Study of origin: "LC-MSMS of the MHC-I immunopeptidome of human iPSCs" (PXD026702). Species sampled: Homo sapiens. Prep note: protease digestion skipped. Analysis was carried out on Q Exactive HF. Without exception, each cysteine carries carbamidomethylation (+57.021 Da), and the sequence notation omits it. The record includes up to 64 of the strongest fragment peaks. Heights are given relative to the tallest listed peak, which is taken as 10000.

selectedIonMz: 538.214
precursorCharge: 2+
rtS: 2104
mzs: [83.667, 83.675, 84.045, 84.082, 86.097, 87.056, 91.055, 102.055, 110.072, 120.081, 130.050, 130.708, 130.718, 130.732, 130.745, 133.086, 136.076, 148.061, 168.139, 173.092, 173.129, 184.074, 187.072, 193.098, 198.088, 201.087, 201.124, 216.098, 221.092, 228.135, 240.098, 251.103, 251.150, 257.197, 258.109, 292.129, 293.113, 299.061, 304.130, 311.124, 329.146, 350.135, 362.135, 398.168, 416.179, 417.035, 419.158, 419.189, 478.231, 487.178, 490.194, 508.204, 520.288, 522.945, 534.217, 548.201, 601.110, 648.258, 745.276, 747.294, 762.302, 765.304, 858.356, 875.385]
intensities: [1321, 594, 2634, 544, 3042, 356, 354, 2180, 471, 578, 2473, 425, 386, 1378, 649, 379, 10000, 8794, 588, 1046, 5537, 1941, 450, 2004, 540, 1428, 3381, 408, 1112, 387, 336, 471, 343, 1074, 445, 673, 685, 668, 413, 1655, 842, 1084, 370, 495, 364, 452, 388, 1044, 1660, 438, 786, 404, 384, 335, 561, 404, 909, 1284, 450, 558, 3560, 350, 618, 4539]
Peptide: AEQSYEGYE, 99%
Modified residues: none | Calculated mass: 1074.4142 Da | Share of listed intensity explained: 41% | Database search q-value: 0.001 | Protein match: KH domain-containing, RNA-binding, signal transduction-associated protein 1 (KHDRBS1, Q07666) | Taxon: Homo sapiens
Peak identities: 148.061 -> y1, 311.124 -> y2, 201.087 -> b2, 329.146 -> b3, 416.179 -> b4, 765.304 -> b7, 130.050 -> y1-H2O, 293.113 -> y2-H2O, 350.135 -> y3-H2O, 398.168 -> b4-H2O, 173.092 -> a2, 508.204 -> internal EQSY, 84.045 -> E-H2O immonium, 102.055 -> E immonium, 136.076 -> Y immonium